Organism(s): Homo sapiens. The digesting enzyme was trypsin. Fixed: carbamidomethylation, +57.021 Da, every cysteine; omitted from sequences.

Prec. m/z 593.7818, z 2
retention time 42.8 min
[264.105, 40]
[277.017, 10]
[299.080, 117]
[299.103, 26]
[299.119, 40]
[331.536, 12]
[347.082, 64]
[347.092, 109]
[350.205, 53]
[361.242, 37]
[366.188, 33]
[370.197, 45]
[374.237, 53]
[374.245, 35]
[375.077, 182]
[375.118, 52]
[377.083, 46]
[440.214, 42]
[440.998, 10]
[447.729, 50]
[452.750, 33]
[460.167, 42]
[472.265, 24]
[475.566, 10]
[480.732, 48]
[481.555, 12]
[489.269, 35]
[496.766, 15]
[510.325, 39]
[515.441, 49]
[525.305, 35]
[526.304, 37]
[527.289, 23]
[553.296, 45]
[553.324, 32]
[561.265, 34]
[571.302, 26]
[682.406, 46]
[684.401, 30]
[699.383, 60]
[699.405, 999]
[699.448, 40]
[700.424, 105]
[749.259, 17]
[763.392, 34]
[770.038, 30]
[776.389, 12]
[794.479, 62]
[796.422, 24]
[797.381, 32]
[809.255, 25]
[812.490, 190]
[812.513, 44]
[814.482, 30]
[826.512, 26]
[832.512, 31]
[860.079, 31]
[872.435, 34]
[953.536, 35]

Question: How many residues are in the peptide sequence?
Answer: It has 9 residues.

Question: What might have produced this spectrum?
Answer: Y(+79.97)MLPLDNLK [99%]

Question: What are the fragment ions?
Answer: 347.082 [a2] | 350.205 [y6^2+] | 374.237 [y3] | 375.077 [b2] | 440.214 [internal PLDN] | 460.167 [a3] | 472.265 [y8^2+] | 489.269 [y4] | 553.296 [internal PLDNL] | 699.405 [y6] | 794.479 [y7-H2O] | 812.490 [y7]

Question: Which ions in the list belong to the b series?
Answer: b2.

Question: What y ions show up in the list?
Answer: y3, y4, y6, y7 and y8.

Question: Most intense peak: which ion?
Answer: m/z 699.405 is due to y6, that is, the last 6 residues (PLDNLK), charge 1+.